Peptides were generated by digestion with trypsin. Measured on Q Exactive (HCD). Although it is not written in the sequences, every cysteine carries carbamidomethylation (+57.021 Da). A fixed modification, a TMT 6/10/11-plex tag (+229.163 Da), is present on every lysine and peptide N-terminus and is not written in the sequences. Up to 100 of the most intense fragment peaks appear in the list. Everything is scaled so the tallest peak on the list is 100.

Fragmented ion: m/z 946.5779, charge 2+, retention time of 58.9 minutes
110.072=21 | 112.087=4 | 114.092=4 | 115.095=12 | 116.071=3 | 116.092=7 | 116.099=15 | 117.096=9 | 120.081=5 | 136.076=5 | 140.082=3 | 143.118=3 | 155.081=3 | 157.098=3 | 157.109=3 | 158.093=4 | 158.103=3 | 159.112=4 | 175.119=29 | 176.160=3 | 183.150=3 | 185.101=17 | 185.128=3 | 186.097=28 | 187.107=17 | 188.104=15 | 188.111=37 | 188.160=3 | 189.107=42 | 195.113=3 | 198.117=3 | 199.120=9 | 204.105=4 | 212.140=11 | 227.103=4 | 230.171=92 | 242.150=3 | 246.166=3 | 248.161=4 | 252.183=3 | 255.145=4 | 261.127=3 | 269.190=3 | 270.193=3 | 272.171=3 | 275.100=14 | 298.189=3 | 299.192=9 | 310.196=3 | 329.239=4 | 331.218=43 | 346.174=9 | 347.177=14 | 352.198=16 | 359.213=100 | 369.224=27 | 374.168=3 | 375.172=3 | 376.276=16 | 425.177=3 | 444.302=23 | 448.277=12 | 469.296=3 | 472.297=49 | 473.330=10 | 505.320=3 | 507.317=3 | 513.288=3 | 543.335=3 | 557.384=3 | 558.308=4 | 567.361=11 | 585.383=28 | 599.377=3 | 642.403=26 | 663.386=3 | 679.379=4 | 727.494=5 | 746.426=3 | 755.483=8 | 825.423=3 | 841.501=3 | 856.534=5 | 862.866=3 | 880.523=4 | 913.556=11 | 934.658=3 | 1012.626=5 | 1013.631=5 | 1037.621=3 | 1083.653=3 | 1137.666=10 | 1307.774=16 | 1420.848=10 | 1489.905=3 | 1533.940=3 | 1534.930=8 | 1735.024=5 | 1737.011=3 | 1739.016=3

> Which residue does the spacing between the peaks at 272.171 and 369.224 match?
gap=97.053; residue=proline (P); residue mass=97.053

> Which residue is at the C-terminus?
R, that is, arginine.

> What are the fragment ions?
112.087 (imm R-NH3), 157.098 (GV internal), 157.109 (y1-H2O), 158.093 (y1-NH3), 175.119 (y1), 185.128 (AL internal), 195.113 (PP internal), 230.171 (whole tag), 255.145 (y2-NH3), 272.171 (y2), 331.218 (a1), 352.198 (y3-NH3), 359.213 (b1), 369.224 (y3), 444.302 (a2), 472.297 (b2), 557.384 (a3), 567.361 (y5), 585.383 (b3), 642.403 (b4), 679.379 (y6-NH3), 727.494 (a5), 755.483 (b5), 856.534 (b6), 880.523 (y8), 913.556 (b7), 1012.626 (b8), 1013.631 (b8 13C), 1083.653 (b9), 1137.666 (y11), 1307.774 (y13), 1420.848 (y14), 1533.940 (y15)

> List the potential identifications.
EILGLTGVALEVVPPR, 0.99